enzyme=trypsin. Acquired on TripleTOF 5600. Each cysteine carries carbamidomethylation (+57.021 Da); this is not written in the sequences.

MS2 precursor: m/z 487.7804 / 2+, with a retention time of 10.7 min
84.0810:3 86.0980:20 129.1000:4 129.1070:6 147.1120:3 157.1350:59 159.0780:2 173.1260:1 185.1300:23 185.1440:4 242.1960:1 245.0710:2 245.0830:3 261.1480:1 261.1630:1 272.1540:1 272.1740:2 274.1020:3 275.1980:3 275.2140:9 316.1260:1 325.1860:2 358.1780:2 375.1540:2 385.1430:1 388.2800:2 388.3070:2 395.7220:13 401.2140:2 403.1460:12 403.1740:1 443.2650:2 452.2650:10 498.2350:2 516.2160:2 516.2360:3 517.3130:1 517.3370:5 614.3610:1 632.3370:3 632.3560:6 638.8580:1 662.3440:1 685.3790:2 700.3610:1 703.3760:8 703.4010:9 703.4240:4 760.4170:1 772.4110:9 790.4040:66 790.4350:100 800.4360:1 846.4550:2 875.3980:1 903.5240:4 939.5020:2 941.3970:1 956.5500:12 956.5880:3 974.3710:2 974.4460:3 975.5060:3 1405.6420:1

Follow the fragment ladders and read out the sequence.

For precursor m/z 487.7804 and charge 2+: neutral mass 973.546 Da.

The y series goes from the C-terminus, and its starting value is water plus a proton (19.018):
y1 147.1120: +128.0942 = K
y2 275.2140: +128.1020 = K
y4 517.3370: +242.1230 = a gap (could be E + L/I, or K + N, in either order)
y5 632.3560: +115.0190 = D
y6 703.4010: +71.0450 = A
y7 790.4350: +87.0340 = S
y8 903.5240: +113.0890 = L/I
The whole peptide (MH+) lies 71.03 above the last y ion, matching A

The b series goes from the N-terminus, and its starting value is a proton (1.007):
b2 185.1300: +184.1227 = a gap (could be A + L/I, in either order)
b? 700.3610: +515.2310 = a gap (residues unknown)
From the final b ion to the full peptide (MH+, water subtracted): 256.18 = a gap consistent with K + K

From these steps alone: ALSAD[242.1230]KK. Each L may be isoleucine.

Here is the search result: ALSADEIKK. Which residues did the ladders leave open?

The gap of 242.1230 is EI, calculated 242.127.
Whole peptide: calculated 973.544 Da, measured 973.546.

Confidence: very high
Peaks accounted for:
790.4350: y_7
157.1350: a_2
185.1300: b_2
86.0980: immonium L/I
395.7220: y_7²⁺
403.1460: internal-SADE
452.2650: y_8²⁺
275.2140: y_2
703.4010: y_6
772.4110: y_7-H2O
632.3560: y_5
517.3370: y_4
903.5240: y_8
147.1120: y_1
84.0810: immonium K-NH3
159.0780: internal-SA
443.2650: y_8-H2O²⁺
325.1860: b_4-H2O
614.3610: y_5-H2O
700.3610: b_7